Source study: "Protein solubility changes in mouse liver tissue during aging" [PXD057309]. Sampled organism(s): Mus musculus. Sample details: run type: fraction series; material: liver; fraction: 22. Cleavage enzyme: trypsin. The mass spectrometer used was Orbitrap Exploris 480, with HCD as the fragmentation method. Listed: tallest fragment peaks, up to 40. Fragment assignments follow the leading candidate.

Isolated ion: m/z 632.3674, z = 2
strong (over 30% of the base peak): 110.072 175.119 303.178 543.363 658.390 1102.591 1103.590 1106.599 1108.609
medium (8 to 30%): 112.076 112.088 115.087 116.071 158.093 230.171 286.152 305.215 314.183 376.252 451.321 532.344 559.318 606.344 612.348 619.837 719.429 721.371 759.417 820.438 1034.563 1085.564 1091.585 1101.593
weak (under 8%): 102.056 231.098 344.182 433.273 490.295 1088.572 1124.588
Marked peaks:
- y1 +R, 175.119
- y2 +Q, 303.178
- y5 +LIE, 658.390
- b1 +[TMTpro]-A, 376.252
- b3 +TE, 606.344
- b4 +L, 719.429
- y1-NH3, 158.093
- y2-NH3, 286.152
- internal TEL, 344.182
- immonium E, 102.056
- immonium R-NH3, 112.088
- intact tag, 305.215
Assignment: [TMTpro]-ATELIEQR
Probability correct: 99%
Chemical formula: C48[13C]7H95N13[15N]2O18
Calculated monoisotopic mass: 1262.7155 Da
Mass error: +3.7 ppm
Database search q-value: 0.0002
Protein match: Ankyrin repeat domain-containing protein 2 (Ankrd2, Q9WV06)
Position in protein: 10-17
Taxon: Mus musculus
Order not shown by the fragments: T2-E3, I5-E6